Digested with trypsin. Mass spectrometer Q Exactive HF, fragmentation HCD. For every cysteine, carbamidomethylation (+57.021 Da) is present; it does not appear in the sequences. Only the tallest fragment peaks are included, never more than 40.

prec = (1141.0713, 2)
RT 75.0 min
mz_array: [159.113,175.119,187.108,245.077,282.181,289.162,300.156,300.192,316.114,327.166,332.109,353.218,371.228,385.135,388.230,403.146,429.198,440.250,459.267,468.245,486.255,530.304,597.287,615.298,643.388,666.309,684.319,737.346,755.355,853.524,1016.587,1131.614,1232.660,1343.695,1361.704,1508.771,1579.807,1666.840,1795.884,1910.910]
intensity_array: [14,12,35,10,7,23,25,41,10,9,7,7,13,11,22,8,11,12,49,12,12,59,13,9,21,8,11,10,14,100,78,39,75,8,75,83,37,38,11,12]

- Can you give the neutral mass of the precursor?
  The expression (m/z − 1.00728) × 2 evaluates to 2280.128 Da.

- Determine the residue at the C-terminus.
  Arginine, R.

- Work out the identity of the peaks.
  175.119 is y1, 289.162 is y2, 388.230 is y3, 459.267 is y4, 530.304 is y5, 643.388 is y6, 853.524 is y8, 1016.587 is y9, 1131.614 is y10, 1232.660 is y11, 1361.704 is y12, 1508.771 is y13, 1579.807 is y14, 1666.840 is y15, 1795.884 is y16, 1910.910 is y17, 187.108 is b2, 300.192 is b3, 371.228 is b4, 486.255 is b5, 615.298 is b6, 1343.695 is y12-H2O, 282.181 is b3-H2O, 353.218 is b4-H2O, 468.245 is b5-H2O, 597.287 is b6-H2O, 684.319 is b7-H2O, 755.355 is b8-H2O, 159.113 is a2, 245.077 is int DE, 300.156 is int LAD, 316.114 is int ADE, 332.109 is int DES, 403.146 is int ADES, 429.198 is int LADE

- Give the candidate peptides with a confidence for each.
  SVLADESAFETDYPLLAAVNR
Probability: 0.99

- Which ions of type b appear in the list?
  b2, b3, b4, b5 and b6.